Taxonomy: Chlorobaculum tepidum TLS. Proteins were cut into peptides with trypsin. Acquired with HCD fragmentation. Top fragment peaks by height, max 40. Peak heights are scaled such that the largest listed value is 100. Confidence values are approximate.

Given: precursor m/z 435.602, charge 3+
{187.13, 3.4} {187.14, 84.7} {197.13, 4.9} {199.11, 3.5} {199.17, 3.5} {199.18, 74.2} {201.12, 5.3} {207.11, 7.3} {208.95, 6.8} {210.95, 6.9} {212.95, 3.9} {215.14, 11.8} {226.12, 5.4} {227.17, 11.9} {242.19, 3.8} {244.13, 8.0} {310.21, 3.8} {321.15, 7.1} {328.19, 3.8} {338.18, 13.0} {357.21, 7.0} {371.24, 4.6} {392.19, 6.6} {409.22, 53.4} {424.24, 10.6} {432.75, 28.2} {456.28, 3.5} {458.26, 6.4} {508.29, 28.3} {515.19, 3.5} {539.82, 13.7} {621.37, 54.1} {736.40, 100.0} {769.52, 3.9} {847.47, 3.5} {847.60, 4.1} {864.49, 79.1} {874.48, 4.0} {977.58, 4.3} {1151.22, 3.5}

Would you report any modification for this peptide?
No, none to report.

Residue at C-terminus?
Arginine, written R.

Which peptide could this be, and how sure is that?
LITIKDLVAYR
Match probability: 0.99
Competing matches: none close

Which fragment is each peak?
187.14 internal IT-CO, 197.13 internal IT-H2O, 199.18 a2+, 215.14 internal IT, 227.17 b2+, 242.19 internal IK, 244.13 internal KD, 310.21 b3-H2O+, 321.15 y2-NH3+, 328.19 internal DLV, 338.18 y2+, 357.21 internal IKD, 392.19 y3-NH3+, 409.22 y3+, 424.24 y7-NH3++, 432.75 y7++, 456.28 internal KDLV, 458.26 internal TIKD, 508.29 y4+, 539.82 y9++, 621.37 y5+, 736.40 y6+, 847.47 y7-NH3+, 864.49 y7+, 977.58 y8+